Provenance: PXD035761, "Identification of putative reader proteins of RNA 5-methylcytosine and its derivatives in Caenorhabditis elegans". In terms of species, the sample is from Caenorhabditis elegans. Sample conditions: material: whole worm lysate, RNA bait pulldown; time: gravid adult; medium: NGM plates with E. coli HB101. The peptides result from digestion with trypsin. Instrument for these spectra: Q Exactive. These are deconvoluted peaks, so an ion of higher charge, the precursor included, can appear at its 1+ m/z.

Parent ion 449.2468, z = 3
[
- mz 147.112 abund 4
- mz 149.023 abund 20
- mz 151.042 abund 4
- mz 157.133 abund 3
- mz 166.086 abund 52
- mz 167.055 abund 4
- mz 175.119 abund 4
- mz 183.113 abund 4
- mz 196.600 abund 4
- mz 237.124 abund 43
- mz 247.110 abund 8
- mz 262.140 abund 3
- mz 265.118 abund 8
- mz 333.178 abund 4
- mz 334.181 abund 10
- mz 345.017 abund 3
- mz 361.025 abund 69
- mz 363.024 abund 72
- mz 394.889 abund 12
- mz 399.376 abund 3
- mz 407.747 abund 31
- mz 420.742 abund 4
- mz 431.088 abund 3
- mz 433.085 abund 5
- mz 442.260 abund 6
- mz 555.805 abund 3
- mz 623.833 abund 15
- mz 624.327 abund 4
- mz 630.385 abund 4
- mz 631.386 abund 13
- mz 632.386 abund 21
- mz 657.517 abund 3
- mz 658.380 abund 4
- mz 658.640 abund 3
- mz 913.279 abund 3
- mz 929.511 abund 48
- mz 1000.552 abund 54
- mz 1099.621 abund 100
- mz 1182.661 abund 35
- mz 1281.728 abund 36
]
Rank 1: VM[+15.9949]VAN[+0.9840]RGEIAIR (prob. 98%)
Modified residues: oxidation on M2 and deamidation on N5; Theoretical neutral mass: 1344.7184 Da; Precursor mass error: +0.1 ppm; Matched intensity: 41%; Bond coverage: 7 of 11; From protein: Pyruvate carboxylase 1 (pyc-1, O17732); Position in protein: 35-46; Neutral mass: 1344.719 Da; Residues whose order the peaks leave open: G7-I11
Peak annotations: y10 1099.621, y9 1000.552, y8 929.511, y11-CH4SO 1182.661, y7++ 407.747, y11++ 623.833, b2 247.110, y1 175.119, y6 658.380, b2-CH4SO 183.113